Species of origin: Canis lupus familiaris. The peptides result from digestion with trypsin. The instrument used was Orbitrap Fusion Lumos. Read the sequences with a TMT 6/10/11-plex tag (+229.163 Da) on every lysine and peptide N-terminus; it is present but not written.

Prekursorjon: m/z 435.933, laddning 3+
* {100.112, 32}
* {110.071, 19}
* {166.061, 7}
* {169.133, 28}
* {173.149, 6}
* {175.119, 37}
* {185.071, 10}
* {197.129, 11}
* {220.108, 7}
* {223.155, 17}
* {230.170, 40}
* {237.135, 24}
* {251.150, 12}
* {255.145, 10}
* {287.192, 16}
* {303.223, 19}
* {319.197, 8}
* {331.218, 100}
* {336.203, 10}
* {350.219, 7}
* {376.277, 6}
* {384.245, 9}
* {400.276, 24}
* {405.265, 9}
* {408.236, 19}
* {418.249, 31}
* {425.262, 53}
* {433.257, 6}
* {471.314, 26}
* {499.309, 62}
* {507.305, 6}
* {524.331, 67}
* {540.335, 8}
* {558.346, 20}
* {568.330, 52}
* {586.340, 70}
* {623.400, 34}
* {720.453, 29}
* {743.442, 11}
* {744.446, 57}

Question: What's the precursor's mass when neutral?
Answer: Evaluating 3 × (m/z − 1.00728) gives 1304.777 Da.

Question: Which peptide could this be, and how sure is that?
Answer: TPASPVVHIR, probability 0.99

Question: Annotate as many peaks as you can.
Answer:
- 110.071: imm. H
- 169.133: int PV-CO
- 175.119: y1+
- 197.129: int PV
- 223.155: int HI-CO
- 230.170: intact tag
- 237.135: int VH
- 251.150: int HI
- 303.223: a1+
- 331.218: b1+
- 336.203: int VVH
- 350.219: int VHI
- 400.276: a2+
- 408.236: y3-NH3+
- 425.262: y3+
- 433.257: int PVVH
- 471.314: a3+
- 499.309: b3+
- 507.305: y4-NH3+
- 524.331: y4+
- 558.346: a4+
- 568.330: b4-H2O+
- 586.340: b4+
- 623.400: y5+
- 720.453: y6+

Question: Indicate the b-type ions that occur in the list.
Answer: b1, b3 and b4.

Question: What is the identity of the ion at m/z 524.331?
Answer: You are looking at y4+ at m/z 524.331, which corresponds to the last 4 residues (VHIR), charge 1+.

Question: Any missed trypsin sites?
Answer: No site was missed.

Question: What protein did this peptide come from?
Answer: Heteroous nuclear ribonucleoprotein L (HNRNPL, A0A8C0S671), residues 97 to 106.